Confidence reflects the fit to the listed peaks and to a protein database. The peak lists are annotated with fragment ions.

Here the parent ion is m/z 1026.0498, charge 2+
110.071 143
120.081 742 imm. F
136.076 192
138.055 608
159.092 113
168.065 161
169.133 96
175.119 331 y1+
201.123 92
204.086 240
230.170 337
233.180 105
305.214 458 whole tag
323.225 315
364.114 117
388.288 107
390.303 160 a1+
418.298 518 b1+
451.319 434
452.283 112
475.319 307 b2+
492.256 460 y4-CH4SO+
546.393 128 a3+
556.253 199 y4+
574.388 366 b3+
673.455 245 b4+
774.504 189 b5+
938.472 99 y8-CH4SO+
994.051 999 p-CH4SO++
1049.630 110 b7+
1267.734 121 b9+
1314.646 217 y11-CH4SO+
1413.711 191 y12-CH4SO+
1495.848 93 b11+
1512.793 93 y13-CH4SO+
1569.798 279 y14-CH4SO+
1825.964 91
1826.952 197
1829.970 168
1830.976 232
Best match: [TMTpro]-LGVVTFQAFIDFM[Oxidation]SR
Estimated probability: 99%
PTMs: a TMTpro tag on the N-terminus and oxidation on M13; Formula: C89[13C]7H148N20[15N]2O25S; Monoisotopic mass: 2050.0882 Da; Explained intensity: 62%; Source protein: Alpha-actinin-1 (ACTN1, P12814); Residues the ladder does not order: F6-Q7, A8-F9, I10-D11, F12-S14

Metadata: Source species: Homo sapiens. The enzyme used for digestion was trypsin. MS/MS on Orbitrap Exploris 480, fragmentation by HCD.